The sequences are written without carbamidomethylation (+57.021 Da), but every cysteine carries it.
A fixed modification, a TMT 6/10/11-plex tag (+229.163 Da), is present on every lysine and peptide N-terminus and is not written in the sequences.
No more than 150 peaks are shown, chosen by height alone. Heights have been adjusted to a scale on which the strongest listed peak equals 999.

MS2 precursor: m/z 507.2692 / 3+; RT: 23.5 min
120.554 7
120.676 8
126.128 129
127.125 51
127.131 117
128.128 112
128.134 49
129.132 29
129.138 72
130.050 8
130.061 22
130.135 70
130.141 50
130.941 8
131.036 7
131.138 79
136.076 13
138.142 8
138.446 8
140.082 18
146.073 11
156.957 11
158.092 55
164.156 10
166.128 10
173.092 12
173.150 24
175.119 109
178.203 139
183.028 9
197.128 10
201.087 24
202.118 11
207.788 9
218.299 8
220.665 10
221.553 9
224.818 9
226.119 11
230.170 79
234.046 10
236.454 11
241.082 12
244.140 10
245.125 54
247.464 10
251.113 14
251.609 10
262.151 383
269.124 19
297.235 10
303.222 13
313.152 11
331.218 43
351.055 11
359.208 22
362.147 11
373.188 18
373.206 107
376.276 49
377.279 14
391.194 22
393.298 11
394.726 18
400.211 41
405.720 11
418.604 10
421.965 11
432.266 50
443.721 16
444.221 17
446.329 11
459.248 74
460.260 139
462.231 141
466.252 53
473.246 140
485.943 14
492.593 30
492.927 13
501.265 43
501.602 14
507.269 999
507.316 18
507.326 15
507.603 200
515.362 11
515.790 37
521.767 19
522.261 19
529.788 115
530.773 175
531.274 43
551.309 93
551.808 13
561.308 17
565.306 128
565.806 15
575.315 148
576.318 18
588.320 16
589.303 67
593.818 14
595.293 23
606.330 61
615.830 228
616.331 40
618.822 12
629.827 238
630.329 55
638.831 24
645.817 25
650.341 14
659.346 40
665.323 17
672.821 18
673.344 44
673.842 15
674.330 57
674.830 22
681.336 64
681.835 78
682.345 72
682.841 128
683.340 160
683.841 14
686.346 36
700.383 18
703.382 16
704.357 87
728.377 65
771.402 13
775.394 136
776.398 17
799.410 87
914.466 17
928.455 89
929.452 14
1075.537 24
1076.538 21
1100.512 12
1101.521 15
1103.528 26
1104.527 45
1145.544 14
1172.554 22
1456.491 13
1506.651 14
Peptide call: TEERAELAESR
Estimated confidence: 0.99
PTMs: only the fixed ones
Mass error: +1.1 ppm
Intensity explained: 69%
Backbone bonds with an ion: 10 of 10
Measured neutral mass: 1518.786 Da
Stretches of unproven order: none
Fragment matches: 175.119 is y1; 262.151 is y2; 391.194 is y3; 462.231 is y4; 575.315 is y5; 704.357 is y6; 775.394 is y7; 466.252 is y8²⁺; 530.773 is y9²⁺; 595.293 is y10²⁺; 331.218 is b1; 460.260 is b2; 589.303 is b3; 373.206 is b4²⁺; 473.246 is b6²⁺; 529.788 is b7²⁺; 565.306 is b8²⁺; 629.827 is b9²⁺; 673.344 is b10²⁺; 158.092 is y1-NH3; 244.140 is y2-H2O; 245.125 is y2-NH3; 444.221 is y4-H2O; 686.346 is y6-H2O; 914.466 is y8-NH3; 521.767 is y9-H2O²⁺; 522.261 is y9-NH3²⁺; 1172.554 is y10-NH3; 728.377 is b4-NH3; 799.410 is b5-NH3; 400.211 is b5-NH3²⁺; 928.455 is b6-NH3; 303.222 is a1; 432.266 is a2; 561.308 is a3; 501.265 is precursor-H2O³⁺; 507.269 is precursor³⁺; 173.092 is AE-CO internal; 201.087 is AE internal; 230.170 is whole tag; 126.128 is reporter; 127.125 is reporter; 127.131 is reporter; 128.128 is reporter; 128.134 is reporter; 129.132 is reporter; 129.138 is reporter; 130.135 is reporter; 130.141 is reporter; 131.138 is reporter; 501.602 is precursor-H2O³⁺ iso1; 507.603 is precursor³⁺ iso1; 531.274 is y9²⁺ iso1; 565.806 is b8²⁺ iso1; 576.318 is y5 iso1; 630.329 is b9²⁺ iso1; 673.842 is b10²⁺ iso1; 776.398 is y7 iso1; 929.452 is b6-NH3 iso1

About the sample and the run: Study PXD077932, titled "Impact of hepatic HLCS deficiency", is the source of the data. The sample material stems from Mus musculus. Recorded for this sample: run type: fraction series; material: liver; genotype: Hlcs floxed; time: 24 h fasted; tmt mix: eGFP-injected control and iCre-injected Hlcs liver knockout; fraction: 21. Peptides were generated by digestion with trypsin. For these measurements the instrument was Orbitrap Fusion Lumos and fragmentation was done by HCD.